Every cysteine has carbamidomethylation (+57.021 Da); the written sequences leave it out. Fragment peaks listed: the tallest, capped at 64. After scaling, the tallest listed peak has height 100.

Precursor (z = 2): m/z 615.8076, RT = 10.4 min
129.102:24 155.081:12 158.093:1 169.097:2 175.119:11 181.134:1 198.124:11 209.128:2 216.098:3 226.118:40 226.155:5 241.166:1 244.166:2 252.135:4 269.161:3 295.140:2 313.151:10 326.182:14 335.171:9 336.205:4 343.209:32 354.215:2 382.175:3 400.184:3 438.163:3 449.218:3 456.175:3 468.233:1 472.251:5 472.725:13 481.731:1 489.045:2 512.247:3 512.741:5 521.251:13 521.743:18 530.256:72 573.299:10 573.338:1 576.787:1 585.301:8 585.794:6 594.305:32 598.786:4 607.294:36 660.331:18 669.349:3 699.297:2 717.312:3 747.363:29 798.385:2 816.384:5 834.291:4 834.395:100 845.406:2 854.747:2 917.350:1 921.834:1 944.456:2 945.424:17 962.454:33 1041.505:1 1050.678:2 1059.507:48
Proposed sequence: [+43.0058]-KPQSSSTEPAR (98%)
Mass error: +0.5 ppm; Explained intensity: 78%; Protein match: Hepatoma-derived growth factor-related protein 2 (HDGFL2, Q7Z4V5); Residues the ladder does not order: P9-A10
Peak identities: {"y1-NH3+": 158.093, "int. PA": 169.097, "y1+": 175.119, "int. PQ-CO": 198.124, "int. QS": 216.098, "int. PQ": 226.118, "a2+": 241.166, "b2-NH3+": 252.135, "b2+": 269.161, "int. PQS-H2O": 295.140, "int. PQS": 313.151, "y3-NH3+": 326.182, "y3+": 343.209, "int. PQSS": 400.184, "y4+": 472.251, "y9-H2O++": 472.725, "y9++": 481.731, "y10-H2O++": 521.251, "y10-NH3++": 521.743, "y10++": 530.256, "y5+": 573.299, "precursor-NH3++": 607.294, "y6+": 660.331, "y7+": 747.363, "y8-H2O+": 816.384, "y8+": 834.395, "y9-NH3+": 945.424, "y9+": 962.454, "y10-H2O+": 1041.505, "y10+": 1059.507}

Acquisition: Derived from Homo sapiens. Experimental condition: clinical group: histologically normal; time: adult; material: monocytes; extract: basic reversed-phase peptide fractionation; method: basic reversed-phase fractionation, LTQ Orbitrap Elite; fraction: 17. The enzyme used for digestion was trypsin. Fragmented by HCD.